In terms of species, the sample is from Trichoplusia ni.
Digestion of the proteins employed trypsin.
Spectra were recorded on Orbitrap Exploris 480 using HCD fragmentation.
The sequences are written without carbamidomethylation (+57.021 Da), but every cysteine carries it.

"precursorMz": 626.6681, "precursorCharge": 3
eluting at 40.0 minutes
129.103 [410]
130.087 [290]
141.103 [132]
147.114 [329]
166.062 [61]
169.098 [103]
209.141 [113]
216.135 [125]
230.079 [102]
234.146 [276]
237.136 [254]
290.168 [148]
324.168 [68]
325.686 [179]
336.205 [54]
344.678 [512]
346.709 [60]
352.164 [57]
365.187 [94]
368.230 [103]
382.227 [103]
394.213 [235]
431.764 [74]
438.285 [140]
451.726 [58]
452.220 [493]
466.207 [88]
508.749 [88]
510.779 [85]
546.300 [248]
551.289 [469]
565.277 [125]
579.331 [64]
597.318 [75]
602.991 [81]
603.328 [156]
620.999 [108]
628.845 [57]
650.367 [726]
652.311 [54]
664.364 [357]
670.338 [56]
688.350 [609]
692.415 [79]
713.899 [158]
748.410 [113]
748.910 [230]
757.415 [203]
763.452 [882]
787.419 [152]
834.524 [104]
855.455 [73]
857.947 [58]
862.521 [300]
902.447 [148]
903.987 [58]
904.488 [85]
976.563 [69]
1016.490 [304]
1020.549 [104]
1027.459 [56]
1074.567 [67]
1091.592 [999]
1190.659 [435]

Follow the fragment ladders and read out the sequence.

A precursor at m/z 626.6681 with charge 3+ means a neutral mass of 1876.982 Da.

The y ladder begins at 19.018 (water plus a proton) and is read from the C-terminus:
y1 147.114: +128.096 = K
y2 234.146: +87.032 = S
y3 365.187: +131.041 = M
y4 452.220: +87.033 = S
y5 551.289: +99.069 = V
y6 688.350: +137.061 = H
y7 787.419: +99.069 = V
y8 902.447: +115.028 = D
y9 1016.490: +114.043 = N
MH+ exceeds the last y ion by 861.50, corresponding to residues not identified by this step

b-ion ladder, read starting at the N-terminus, from a single proton (1.007):
b2 169.098: +168.091 = a gap that may be A + P (this step gives no order)
b4 438.285: +269.187 = a gap that may be L/I + R (this step gives no order)
b6 650.367: +212.082 = a gap that may be D + P (this step gives no order)
b7 763.452: +113.085 = L/I
b8 862.521: +99.069 = V
b9 976.563: +114.042 = N
b10 1091.592: +115.029 = D
b11 1190.659: +99.067 = V

Sequence with mass gaps: {168.091}{269.187}{212.082}LVNDVHVSMSK. Each L may be isoleucine.

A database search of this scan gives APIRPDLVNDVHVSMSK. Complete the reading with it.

Gap 168.091 -> AP (168.090)
Gap 269.187 -> IR (269.185)
Gap 212.082 -> PD (212.080)
Total: 1876.983 Da calculated, 1876.982 Da from the precursor.

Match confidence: 99%
Fragment annotation:
y1: 147.114
y2: 234.146
y3: 365.187
y4: 452.220
y5: 551.289
y6: 688.350
y6^2: 344.678
y7: 787.419
y7^2: 394.213
y8: 902.447
y8^2: 451.726
y9: 1016.490
y9^2: 508.749
y15^2: 855.455
y16^2: 903.987
y16^3: 602.991
b2: 169.098
b4: 438.285
b6: 650.367
b6^2: 325.686
b7: 763.452
b7^2: 382.227
b8: 862.521
b8^2: 431.764
b9: 976.563
b10: 1091.592
b10^2: 546.300
b11: 1190.659
b12^2: 664.364
b13^2: 713.899
b14^2: 757.415
y1-H2O: 129.103
y1-NH3: 130.087
y2-H2O: 216.135
y6-H2O: 670.338
b10-NH3: 1074.567
b14-H2O^2: 748.410
a2: 141.103
a8: 834.524
precursor-NH3^3: 620.999
int VH-CO: 209.141
int ND: 230.079
int VH: 237.136
int HVS: 324.168
int VHV: 336.205
int DVH: 352.164
int NDVH: 466.207
int PIRPD: 579.331
int PIRPDL: 692.415
y16^3 iso1: 603.328
y16^2 iso1: 904.488